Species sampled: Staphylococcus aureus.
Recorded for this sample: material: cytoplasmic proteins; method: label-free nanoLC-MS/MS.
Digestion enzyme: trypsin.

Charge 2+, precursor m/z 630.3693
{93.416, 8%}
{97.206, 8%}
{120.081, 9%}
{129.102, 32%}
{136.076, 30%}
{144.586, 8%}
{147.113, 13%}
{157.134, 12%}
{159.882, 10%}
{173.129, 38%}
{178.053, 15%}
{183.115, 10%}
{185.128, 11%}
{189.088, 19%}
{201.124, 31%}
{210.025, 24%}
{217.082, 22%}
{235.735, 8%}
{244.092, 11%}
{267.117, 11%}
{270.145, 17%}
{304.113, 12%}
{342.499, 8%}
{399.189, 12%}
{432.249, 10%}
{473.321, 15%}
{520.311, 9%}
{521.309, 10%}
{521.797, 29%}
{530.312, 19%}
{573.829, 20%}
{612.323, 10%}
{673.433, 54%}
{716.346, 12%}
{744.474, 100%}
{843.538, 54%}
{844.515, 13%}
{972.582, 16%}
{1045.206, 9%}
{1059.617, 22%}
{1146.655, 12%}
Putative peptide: LSSEVASILRGK
Assignment confidence: 99%
Mods: none; Elemental formula: C54H98N16O18; Calculated monoisotopic mass: 1258.7245 Da; Mass error: -0.4 ppm; Bond coverage: 8 of 11; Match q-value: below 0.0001; Protein match: Large ribosomal subunit protein uL13 (rplM, Q99S51); Precursor neutral mass: 1258.724 Da
Ions assigned: [(147.113, "y1 +K"), (473.321, "y4 +LRG"), (673.433, "y6 +SI"), (744.474, "y7 +A"), (843.538, "y8 +V"), (972.582, "y9 +E"), (1059.617, "y10 +S"), (530.312, "y10 2+"), (1146.655, "y11 +S"), (573.829, "y11 2+"), (201.124, "b2 +LS"), (129.102, "y1-H2O"), (521.309, "y10-H2O 2+"), (521.797, "y10-NH3 2+"), (183.115, "b2-H2O"), (270.145, "b3-H2O"), (399.189, "b4-H2O"), (173.129, "a2"), (189.088, "int SE-CO"), (217.082, "int SE"), (304.113, "int SSE")]